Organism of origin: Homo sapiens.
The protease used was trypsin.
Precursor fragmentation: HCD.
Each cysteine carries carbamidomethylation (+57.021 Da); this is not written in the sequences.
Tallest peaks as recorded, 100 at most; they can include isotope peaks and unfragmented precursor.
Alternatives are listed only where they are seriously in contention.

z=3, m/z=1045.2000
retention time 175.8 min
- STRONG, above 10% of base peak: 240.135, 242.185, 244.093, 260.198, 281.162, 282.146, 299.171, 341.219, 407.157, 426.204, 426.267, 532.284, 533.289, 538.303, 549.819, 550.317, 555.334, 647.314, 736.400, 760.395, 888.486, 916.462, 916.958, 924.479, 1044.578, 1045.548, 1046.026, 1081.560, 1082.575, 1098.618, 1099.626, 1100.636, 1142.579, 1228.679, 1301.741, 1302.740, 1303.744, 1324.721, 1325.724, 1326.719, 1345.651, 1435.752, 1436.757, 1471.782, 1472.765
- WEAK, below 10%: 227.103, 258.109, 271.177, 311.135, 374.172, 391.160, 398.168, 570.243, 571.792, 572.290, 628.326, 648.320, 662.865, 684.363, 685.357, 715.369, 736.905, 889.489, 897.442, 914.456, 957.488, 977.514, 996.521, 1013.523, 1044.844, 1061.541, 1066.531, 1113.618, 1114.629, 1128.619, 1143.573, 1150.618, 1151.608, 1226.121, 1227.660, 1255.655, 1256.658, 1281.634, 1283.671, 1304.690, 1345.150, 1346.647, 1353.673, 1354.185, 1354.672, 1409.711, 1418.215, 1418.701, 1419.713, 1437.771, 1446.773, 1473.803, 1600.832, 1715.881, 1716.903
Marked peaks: 532.284 is y4, 647.314 is y5, 760.395 is y6, 888.486 is y7, 1098.618 is y9, 549.819 is y9++, 1227.660 is y10, 1324.721 is y11, 662.865 is y11++, 1471.782 is y12, 736.400 is y12++, 1600.832 is y13, 1353.673 is y22++, 299.171 is b3, 555.334 is b5, 684.363 is b6, 914.456 is b8, 1013.523 is b9, 1142.579 is b10, 571.792 is b10++, 1255.655 is b11, 628.326 is b11++, 1066.531 is b18++, 1345.150 is y22-NH3++, 281.162 is b3-H2O, 282.146 is b3-NH3, 538.303 is b5-NH3, 897.442 is b8-NH3, 271.177 is a3, 227.103 is internal-PE, 242.185 is internal-LK, 244.093 is internal-NE, 258.109 is internal-QE, 374.172 is internal-EFP, 391.160 is internal-NEF, 407.157 is internal-YNE, 533.289 is y4 iso1, 550.317 is y9++ iso1, 572.290 is b10++ iso1, 648.320 is y5 iso1, 736.905 is y12++ iso1, 889.489 is y7 iso1, 1099.626 is y9 iso1, 1100.636 is y9 iso2, 1256.658 is b11 iso1, 1325.724 is y11 iso1, 1326.719 is y11 iso2, 1345.651 is y22-NH3++ iso1, 1354.185 is y22++ iso1
Matches:
#1 NALKQETEVELYNEFPEPIKLDKNDR as its M+1 isotope - 70%
#2 NALKQETEVELYN(deam)EFPEPIKLDKNDR - 20%
The extra dalton could be deamidation or an isotope peak.
Protein: Ras-related protein Rab-7a (RAB7A, P51149)
Organism: Homo sapiens
Observed mass: 3132.578 Da (M+1 peak)